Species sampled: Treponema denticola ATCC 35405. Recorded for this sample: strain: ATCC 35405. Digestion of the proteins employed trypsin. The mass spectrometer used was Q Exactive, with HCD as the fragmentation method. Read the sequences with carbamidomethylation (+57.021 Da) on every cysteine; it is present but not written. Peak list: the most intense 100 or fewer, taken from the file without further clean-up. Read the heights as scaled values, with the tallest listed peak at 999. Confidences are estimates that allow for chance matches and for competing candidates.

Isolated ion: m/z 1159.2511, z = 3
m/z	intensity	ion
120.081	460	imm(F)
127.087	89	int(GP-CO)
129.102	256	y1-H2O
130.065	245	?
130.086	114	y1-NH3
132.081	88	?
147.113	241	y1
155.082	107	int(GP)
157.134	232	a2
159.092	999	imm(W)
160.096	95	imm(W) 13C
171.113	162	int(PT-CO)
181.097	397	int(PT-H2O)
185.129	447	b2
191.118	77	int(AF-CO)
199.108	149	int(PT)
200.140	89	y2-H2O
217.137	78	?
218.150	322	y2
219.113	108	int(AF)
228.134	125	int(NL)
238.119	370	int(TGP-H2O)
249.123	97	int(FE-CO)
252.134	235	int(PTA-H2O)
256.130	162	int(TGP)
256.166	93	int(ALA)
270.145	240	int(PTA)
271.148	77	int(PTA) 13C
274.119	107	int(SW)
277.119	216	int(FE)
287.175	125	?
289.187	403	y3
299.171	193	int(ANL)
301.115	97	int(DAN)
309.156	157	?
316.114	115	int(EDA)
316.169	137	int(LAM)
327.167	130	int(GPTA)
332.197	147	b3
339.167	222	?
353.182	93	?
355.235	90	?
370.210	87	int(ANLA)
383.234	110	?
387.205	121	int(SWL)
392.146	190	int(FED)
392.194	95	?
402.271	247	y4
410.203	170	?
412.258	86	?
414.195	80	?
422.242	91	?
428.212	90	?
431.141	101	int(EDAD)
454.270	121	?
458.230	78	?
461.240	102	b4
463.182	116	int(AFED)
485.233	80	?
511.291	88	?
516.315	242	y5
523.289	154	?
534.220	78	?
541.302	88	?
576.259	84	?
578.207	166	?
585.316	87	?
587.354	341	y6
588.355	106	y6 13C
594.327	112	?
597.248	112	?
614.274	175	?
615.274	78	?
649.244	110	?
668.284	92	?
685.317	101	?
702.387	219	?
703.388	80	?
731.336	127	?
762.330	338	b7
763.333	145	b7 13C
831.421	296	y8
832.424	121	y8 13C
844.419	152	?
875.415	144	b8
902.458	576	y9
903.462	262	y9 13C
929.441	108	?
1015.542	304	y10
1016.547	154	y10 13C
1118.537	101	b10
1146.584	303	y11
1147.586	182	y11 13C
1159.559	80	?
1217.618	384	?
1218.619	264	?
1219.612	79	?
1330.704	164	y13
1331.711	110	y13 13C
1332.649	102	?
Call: IAFEDADIKDVDSWLTGPTALAMIAEDANLAAK - 99%
Modifications: none | Explained intensity: 70% | Bond coverage: 17 of 32 | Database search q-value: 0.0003 | Observed mass: 3474.731 Da | Stretches of unproven order: I1-A2, D5-D7, K9-D10, V11-A20, L21-A22, E26-D27